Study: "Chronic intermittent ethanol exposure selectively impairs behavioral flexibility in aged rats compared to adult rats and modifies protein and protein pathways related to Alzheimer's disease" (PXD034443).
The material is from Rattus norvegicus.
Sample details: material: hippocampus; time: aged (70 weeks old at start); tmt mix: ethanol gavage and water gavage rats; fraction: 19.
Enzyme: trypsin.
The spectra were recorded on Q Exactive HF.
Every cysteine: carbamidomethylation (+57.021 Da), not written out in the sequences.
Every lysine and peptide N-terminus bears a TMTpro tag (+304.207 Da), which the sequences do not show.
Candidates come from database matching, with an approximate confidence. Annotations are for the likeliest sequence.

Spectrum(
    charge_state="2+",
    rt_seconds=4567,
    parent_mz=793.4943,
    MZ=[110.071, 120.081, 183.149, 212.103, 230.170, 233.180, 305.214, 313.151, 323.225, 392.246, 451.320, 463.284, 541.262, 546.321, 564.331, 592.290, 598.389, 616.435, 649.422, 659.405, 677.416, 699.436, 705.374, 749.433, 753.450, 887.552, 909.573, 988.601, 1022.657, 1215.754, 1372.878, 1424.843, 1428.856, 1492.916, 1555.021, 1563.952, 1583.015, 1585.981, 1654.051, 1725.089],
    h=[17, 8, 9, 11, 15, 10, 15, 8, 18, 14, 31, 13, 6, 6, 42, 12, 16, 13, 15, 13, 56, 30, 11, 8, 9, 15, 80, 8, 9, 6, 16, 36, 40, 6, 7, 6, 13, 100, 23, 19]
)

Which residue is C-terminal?
It is lysine (K).

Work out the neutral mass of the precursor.
1584.974 Da, from (m/z − 1.00728) × 2.

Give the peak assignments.
y1 (451.320); y2 (598.389); y3 (699.436); y5 (909.573); y6 (1022.657); b1 (392.246); b2 (463.284); b3 (564.331); b4 (677.416); b6 (887.552); b7 (988.601); b3-H2O (546.321); b4-H2O (659.405); a4 (649.422); precursor (1585.981); immonium F (120.081); whole tag (305.214)

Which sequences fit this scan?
{"SATLPITFK": 0.99}

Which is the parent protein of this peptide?
Excitatory amino acid transporter 1 (Slc1a3, P24942), residues 366 to 374; the same sequence is also encoded elsewhere (other genes: 1).

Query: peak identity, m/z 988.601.
m/z 988.601 = b7; the first 7 residues (SATLPIT), charge 1+.

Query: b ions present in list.
b1, b2, b3, b4, b6 and b7.

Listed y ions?
y1, y2, y3, y5 and y6.